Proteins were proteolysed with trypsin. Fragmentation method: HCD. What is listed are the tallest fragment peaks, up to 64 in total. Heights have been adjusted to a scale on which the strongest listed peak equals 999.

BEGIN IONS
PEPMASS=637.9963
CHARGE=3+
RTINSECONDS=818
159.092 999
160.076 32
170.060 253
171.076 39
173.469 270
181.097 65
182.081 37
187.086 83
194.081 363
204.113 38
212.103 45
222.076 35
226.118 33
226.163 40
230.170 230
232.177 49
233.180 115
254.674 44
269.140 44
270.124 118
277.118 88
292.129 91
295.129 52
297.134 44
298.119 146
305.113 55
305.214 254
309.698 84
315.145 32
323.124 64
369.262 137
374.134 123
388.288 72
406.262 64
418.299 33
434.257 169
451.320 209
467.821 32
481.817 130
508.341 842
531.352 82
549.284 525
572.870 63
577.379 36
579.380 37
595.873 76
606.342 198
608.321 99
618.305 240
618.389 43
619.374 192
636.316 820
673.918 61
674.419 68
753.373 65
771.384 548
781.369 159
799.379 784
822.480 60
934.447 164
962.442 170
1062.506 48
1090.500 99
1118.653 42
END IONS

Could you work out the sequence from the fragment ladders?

The 3+ precursor ion, m/z 637.9963, has neutral mass 1910.967 Da.

The y-ion series, read from the C-terminus, with a start of 19.018 (water plus a proton):
y1 451.320: +432.302 = K(+304.21)
y2 508.341: +57.021 = G
y4 822.480: +314.139 = a gap that may be Q + W (this step gives no order)
The whole peptide (MH+) lies 1089.49 above the last y ion, matching an unresolved gap

With a proton (1.007) as the starting point, the b ladder from the N-terminus reads:
b1 434.257: +433.250 = E with the terminal +304.21
b2 549.284: +115.027 = D
b3 636.316: +87.032 = S
b4 799.379: +163.063 = Y
b5 962.442: +163.063 = Y
b6 1090.500: +128.058 = Q

Sequence with mass gaps: [+304.2054]-EDSYYQ[314.139 Da]GK[+304.2054].

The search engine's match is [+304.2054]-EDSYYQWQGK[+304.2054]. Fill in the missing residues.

Gap 314.139 -> WQ (314.138)
Calculated mass 1910.962 Da; observed 1910.967 Da.

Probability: 0.99
Fragment assignments: 159.092 (Imm-W), 226.163 (y1++), 254.674 (y2++), 292.129 (internal YQ), 305.214 (cleaved tag), 315.145 (internal QW), 406.262 (a1), 434.257 (b1), 451.320 (y1), 508.341 (y2), 549.284 (b2), 608.321 (a3), 618.305 (b3-H2O), 618.389 (y3-H2O), 619.374 (y3-NH3), 636.316 (b3), 771.384 (a4), 781.369 (b4-H2O), 799.379 (b4), 822.480 (y4), 934.447 (a5), 962.442 (b5), 1062.506 (a6), 1090.500 (b6)